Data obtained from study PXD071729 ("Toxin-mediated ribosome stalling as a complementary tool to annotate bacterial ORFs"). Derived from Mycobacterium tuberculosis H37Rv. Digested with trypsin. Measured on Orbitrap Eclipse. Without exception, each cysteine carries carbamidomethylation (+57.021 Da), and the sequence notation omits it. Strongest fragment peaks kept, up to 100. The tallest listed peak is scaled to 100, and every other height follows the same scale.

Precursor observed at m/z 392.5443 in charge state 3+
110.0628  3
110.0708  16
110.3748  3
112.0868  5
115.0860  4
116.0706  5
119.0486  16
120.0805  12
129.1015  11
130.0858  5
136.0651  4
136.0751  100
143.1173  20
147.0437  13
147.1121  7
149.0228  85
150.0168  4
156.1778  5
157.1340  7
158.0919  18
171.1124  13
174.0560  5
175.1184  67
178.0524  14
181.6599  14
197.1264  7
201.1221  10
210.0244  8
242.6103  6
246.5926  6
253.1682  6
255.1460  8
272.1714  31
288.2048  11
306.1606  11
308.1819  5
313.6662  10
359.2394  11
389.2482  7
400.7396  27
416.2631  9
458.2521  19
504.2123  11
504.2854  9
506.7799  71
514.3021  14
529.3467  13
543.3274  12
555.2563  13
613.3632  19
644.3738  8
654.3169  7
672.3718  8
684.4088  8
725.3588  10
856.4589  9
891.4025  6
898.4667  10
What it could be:
1. YPDRDAVALR (99%)
Modifications: none | Formula: C51H82N16O16 | Explained intensity: 46% | Backbone bonds with an ion: 8 of 9 | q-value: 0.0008 | From protein: Histidinol-phosphate aminotransferase (hisC, P9WML7) | Precursor neutral mass: 1174.611 Da | Residues whose order the peaks leave open: A6-V7
Ion assignments: imm(Y) 136.0751 | y9^2+ 506.7799 | y1 175.1184 | y7^2+ 400.7396 | int AV-CO 143.1173 | y8^2+ 458.2521 | y1-NH3 158.0919 | int AV 171.1124 | y5 529.3467 | y3 359.2394 | y2 288.2048 | y8-NH3 898.4667 | y6 644.3738 | int PDRDAV 654.3169 | imm(R-NH3) 112.0868